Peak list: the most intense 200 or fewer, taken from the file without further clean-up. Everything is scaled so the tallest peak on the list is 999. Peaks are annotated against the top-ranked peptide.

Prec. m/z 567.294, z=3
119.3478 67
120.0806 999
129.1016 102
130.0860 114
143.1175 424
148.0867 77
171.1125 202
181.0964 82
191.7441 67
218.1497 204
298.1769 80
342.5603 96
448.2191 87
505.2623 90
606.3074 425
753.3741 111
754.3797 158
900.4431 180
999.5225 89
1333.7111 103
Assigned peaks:
- y2, 218.1497
- y5, 505.2623
- y6, 606.3074
- y7, 753.3741
- y8, 900.4431
- y9, 999.5225
- b2, 171.1125
- y1-18, 129.1016
- y1-17, 130.0860
- a2, 143.1175
- PTV internal, 298.1769
- immonium F, 120.0806
Plausible peptides:
  GIQGFPTVFFTSAEAK, 90%
PTMs: none; Calculated mass: 1698.8617 Da; Cleavages seen: 7 of 15; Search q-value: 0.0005; Measured neutral mass: 1698.860 Da

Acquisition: organism=Flavobacterium johnsoniae. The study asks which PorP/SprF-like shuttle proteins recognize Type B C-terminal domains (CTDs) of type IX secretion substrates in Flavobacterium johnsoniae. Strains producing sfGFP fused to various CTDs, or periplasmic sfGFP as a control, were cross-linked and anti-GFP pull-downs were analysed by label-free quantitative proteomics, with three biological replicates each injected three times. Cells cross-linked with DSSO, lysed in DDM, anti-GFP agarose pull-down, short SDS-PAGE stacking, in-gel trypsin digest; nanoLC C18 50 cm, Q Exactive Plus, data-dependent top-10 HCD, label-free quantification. Recorded for this sample: strain: CJ1827 (streptomycin-resistant derivative of ATCC 17061); material: cell lysate; medium: Casitone Yeast Extract (CYE); extract: anti-GFP co-immunoprecipitation after DSSO cross-linking. Digestion: trypsin. Analysis was carried out on Q Exactive Plus. Fragments with a clear isotope pattern were recalculated as singly charged ions.